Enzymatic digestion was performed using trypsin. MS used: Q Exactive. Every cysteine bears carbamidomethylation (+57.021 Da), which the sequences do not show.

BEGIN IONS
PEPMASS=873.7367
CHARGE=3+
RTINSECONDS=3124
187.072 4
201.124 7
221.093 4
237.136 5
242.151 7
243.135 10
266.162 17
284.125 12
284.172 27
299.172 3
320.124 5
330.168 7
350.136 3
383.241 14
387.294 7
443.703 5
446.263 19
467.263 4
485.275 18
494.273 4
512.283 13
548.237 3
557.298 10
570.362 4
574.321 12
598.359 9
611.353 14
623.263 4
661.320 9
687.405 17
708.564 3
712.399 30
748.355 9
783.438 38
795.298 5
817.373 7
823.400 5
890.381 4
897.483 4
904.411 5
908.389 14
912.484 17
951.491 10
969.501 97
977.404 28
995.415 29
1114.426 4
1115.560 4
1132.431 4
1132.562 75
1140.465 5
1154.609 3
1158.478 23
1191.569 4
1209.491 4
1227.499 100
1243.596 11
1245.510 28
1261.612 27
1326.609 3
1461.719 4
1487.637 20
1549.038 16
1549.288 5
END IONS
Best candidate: LPGETYSCSYSLEYGEATVEVHK - 0.95
Mods: only the fixed ones
Calculated monoisotopic mass: 2618.1846 Da
Precursor mass error: +1.4 ppm
Backbone bonds with an ion: 16 of 22
Stretches of unproven order: L1-Y6, H22-K23
What each peak is: int GE (187.072); int SL (201.124); int YG (221.093); int VH (237.136); int LE (243.135); y_2-H2O (266.162); int PGE (284.125); y_2 (284.172); int SLE (330.168); int EYG (350.136); y_3 (383.241); y_4-H2O (494.273); y_4 (512.283); int PGETY (548.237); y_5 (611.353); b_6 (661.320); y_6 (712.399); b_7 (748.355); y_7 (783.438); b_8-H2O (890.381); b_8 (908.389); y_8 (912.484); y_9-H2O (951.491); y_9 (969.501); b_9-H2O (977.404); b_9 (995.415); y_10 (1132.562); b_10-H2O (1140.465); b_10 (1158.478); b_11-H2O (1227.499); y_11-H2O (1243.596); b_11 (1245.510); y_11 (1261.612); y_13 (1461.719); b_13 (1487.637)